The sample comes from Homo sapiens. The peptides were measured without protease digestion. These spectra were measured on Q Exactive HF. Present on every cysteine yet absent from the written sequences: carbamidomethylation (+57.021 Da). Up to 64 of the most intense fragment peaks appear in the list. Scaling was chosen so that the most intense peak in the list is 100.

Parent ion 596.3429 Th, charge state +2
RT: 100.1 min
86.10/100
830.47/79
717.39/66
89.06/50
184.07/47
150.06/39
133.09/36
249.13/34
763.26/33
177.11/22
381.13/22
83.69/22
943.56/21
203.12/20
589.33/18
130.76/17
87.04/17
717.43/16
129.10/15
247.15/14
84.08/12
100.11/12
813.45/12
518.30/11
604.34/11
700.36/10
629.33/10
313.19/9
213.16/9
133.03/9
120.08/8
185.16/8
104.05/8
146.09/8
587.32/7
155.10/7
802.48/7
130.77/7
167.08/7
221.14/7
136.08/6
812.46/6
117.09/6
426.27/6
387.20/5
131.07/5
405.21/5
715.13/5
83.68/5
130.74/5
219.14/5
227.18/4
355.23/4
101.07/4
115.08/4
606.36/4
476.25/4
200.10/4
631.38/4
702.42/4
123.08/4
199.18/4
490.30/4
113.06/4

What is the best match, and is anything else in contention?
- [Acetyl]-AKYLAQIIVM	99%

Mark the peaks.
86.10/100 immonium L/I
830.47/79 b7
717.39/66 b6
89.06/50 unassigned
184.07/47 unassigned
150.06/39 y1
133.09/36 unassigned
249.13/34 y2
763.26/33 unassigned
177.11/22 unassigned
381.13/22 unassigned
83.69/22 unassigned
943.56/21 b8
203.12/20 unassigned
589.33/18 b5
130.76/17 unassigned
87.04/17 unassigned
717.43/16 unassigned
129.10/15 unassigned
247.15/14 unassigned
84.08/12 immonium K-NH3
100.11/12 unassigned
813.45/12 b7-NH3
518.30/11 b4
604.34/11 unassigned
700.36/10 b6-NH3
629.33/10 unassigned
313.19/9 internal LAQ
213.16/9 internal IV
133.03/9 unassigned
120.08/8 unassigned
185.16/8 internal IV-CO
104.05/8 immonium M
146.09/8 unassigned
587.32/7 unassigned
155.10/7 unassigned
802.48/7 a7
130.77/7 unassigned
167.08/7 unassigned
221.14/7 unassigned
136.08/6 immonium Y
812.46/6 b7-H2O
117.09/6 unassigned
426.27/6 internal LAQI
387.20/5 b3-H2O
131.07/5 unassigned
405.21/5 b3
715.13/5 unassigned
83.68/5 unassigned
130.74/5 unassigned
219.14/5 unassigned
227.18/4 internal II
355.23/4 internal QII
101.07/4 immonium Q
115.08/4 unassigned
606.36/4 unassigned
476.25/4 internal YLAQ
200.10/4 internal AQ
631.38/4 unassigned
702.42/4 unassigned
123.08/4 unassigned
199.18/4 internal II-CO
490.30/4 a4
113.06/4 unassigned